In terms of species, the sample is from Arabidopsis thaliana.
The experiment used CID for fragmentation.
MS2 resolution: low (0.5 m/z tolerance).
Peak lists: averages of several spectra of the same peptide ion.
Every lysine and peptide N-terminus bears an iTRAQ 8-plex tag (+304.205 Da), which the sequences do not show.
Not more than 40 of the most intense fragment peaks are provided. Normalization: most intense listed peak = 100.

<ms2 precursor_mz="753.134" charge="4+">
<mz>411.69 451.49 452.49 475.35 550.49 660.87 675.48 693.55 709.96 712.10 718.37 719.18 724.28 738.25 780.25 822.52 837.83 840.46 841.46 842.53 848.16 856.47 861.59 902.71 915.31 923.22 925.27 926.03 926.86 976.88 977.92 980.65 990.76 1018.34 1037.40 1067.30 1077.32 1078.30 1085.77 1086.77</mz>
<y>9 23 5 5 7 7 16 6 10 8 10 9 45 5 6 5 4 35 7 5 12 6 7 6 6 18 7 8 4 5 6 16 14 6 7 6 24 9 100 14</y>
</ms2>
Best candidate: GLMSFPLDGNNSTDFIEDW[+15.9949]VK
Match probability: 0.85
Runners-up: GLM[+15.9949]SFPLDGNNSTDFIEDWVK (prob. 0.15)
The site of the modification is ambiguous.
PTMs: oxidation on W19
Elemental formula: C121[13C]14H205N31[15N]2O42S
Calculated monoisotopic mass: 3008.5051 Da
Matched intensity: 50%
Order taken from the database: G1-L2, M3-S4, G9-N10, N11-W19
Ion assignments (top candidate):
451.49  y1
550.49  y2
837.83  y11++
923.22  y13++
980.65  y14++
1037.40  y15++
1085.77  y16++
475.35  b2
693.55  b4
840.46  b5
675.48  b4-H2O
822.52  b5-H2O
452.49  y1 isotope
841.46  b5 isotope